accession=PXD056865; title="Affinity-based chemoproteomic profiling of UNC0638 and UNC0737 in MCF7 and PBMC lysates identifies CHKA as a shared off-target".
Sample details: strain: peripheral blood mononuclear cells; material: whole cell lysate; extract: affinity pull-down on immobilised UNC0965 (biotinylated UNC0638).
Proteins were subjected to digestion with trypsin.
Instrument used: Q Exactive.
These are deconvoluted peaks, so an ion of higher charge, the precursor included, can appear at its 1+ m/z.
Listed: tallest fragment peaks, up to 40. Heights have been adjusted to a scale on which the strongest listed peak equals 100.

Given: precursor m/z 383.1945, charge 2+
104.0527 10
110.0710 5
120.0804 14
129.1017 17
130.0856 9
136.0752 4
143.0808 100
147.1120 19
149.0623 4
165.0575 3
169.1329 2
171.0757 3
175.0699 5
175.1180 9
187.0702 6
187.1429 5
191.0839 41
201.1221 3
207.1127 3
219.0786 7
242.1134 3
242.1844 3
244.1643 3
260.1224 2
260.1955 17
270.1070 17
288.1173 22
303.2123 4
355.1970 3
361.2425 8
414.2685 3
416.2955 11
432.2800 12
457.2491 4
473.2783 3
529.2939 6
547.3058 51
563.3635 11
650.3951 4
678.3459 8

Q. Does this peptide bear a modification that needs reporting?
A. No, none.

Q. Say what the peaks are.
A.
  104.0527 immonium M
  129.1017 y1-H2O
  130.0856 y1-NH3
  147.1120 y1
  187.0702 int(DA)
  191.0839 a2
  219.0786 b2
  242.1844 y2-H2O
  260.1955 y2
  270.1070 int(DAT-H2O)
  288.1173 int(DAT)
  361.2425 y3
  414.2685 y4-H2O
  432.2800 y4
  529.2939 y5-H2O
  547.3058 y5
  678.3459 y6

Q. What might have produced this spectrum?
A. SMDATLK (0.99)

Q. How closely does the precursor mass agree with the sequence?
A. Using the theoretical m/z of 383.1942, one obtains an error of +0.8 ppm.

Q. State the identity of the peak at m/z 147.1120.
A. m/z 147.1120 is y1: the last residue (K), charge 1+.

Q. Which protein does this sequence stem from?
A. Charged multivesicular body protein 1b (CHMP1B, Q7LBR1), residues 98 to 104.

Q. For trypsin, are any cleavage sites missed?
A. It has none.